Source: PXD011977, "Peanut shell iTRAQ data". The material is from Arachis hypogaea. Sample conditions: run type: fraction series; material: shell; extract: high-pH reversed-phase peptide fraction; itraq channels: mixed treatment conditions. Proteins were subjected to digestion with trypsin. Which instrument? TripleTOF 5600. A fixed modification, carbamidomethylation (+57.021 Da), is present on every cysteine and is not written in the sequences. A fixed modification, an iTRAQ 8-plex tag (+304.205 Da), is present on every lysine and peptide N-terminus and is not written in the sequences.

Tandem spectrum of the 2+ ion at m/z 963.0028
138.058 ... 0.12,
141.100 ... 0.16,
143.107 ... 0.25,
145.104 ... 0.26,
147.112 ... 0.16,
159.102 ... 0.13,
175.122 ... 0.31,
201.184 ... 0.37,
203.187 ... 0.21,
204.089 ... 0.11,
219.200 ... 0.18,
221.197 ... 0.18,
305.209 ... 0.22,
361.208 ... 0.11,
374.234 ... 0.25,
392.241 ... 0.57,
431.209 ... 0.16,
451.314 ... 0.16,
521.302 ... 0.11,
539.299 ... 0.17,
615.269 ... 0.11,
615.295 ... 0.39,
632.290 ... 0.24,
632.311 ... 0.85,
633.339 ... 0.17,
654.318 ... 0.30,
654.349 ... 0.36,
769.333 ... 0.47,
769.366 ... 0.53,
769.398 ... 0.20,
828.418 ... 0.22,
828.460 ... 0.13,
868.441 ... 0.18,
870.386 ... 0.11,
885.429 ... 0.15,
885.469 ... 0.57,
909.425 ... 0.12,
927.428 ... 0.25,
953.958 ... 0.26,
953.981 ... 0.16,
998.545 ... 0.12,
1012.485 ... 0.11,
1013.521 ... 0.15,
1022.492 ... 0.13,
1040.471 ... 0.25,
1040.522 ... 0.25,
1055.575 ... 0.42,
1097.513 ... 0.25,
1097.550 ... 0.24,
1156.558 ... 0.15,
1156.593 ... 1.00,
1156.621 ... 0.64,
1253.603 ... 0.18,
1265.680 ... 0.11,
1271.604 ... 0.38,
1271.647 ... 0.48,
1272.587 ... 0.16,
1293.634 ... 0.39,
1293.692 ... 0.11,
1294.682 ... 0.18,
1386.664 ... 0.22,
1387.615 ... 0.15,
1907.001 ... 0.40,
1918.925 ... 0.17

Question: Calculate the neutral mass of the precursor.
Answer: In daltons, 1923.991, from (m/z − 1.00728) × 2.

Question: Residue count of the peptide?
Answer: A total of 15 residues.

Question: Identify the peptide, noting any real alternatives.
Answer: SFDDTGLGPVPSSWR (prob. 99%)

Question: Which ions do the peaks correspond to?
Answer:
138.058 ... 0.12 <?>,
141.100 ... 0.16 <?>,
143.107 ... 0.25 <?>,
145.104 ... 0.26 <?>,
147.112 ... 0.16 <?>,
159.102 ... 0.13 <?>,
175.122 ... 0.31 <y1>,
201.184 ... 0.37 <?>,
203.187 ... 0.21 <?>,
204.089 ... 0.11 <?>,
219.200 ... 0.18 <?>,
221.197 ... 0.18 <?>,
305.209 ... 0.22 <?>,
361.208 ... 0.11 <?>,
374.234 ... 0.25 <?>,
392.241 ... 0.57 <b1>,
431.209 ... 0.16 <y3-NH3>,
451.314 ... 0.16 <?>,
521.302 ... 0.11 <b2-H2O>,
539.299 ... 0.17 <?>,
615.269 ... 0.11 <?>,
615.295 ... 0.39 <y5-NH3>,
632.290 ... 0.24 <?>,
632.311 ... 0.85 <y5>,
633.339 ... 0.17 <?>,
654.318 ... 0.30 <?>,
654.349 ... 0.36 <b3>,
769.333 ... 0.47 <?>,
769.366 ... 0.53 <b4>,
769.398 ... 0.20 <?>,
828.418 ... 0.22 <?>,
828.460 ... 0.13 <?>,
868.441 ... 0.18 <y8-NH3>,
870.386 ... 0.11 <?>,
885.429 ... 0.15 <?>,
885.469 ... 0.57 <y8>,
909.425 ... 0.12 <b6-H2O>,
927.428 ... 0.25 <b6>,
953.958 ... 0.26 <?>,
953.981 ... 0.16 <precursor-H2O^2>,
998.545 ... 0.12 <y9>,
1012.485 ... 0.11 <?>,
1013.521 ... 0.15 <?>,
1022.492 ... 0.13 <b7-H2O>,
1040.471 ... 0.25 <?>,
1040.522 ... 0.25 <b7>,
1055.575 ... 0.42 <y10>,
1097.513 ... 0.25 <?>,
1097.550 ... 0.24 <b8>,
1156.558 ... 0.15 <?>,
1156.593 ... 1.00 <?>,
1156.621 ... 0.64 <y11>,
1253.603 ... 0.18 <y12-H2O>,
1265.680 ... 0.11 <a10>,
1271.604 ... 0.38 <?>,
1271.647 ... 0.48 <y12>,
1272.587 ... 0.16 <?>,
1293.634 ... 0.39 <?>,
1293.692 ... 0.11 <b10>,
1294.682 ... 0.18 <?>,
1386.664 ... 0.22 <y13>,
1387.615 ... 0.15 <?>,
1907.001 ... 0.40 <?>,
1918.925 ... 0.17 <?>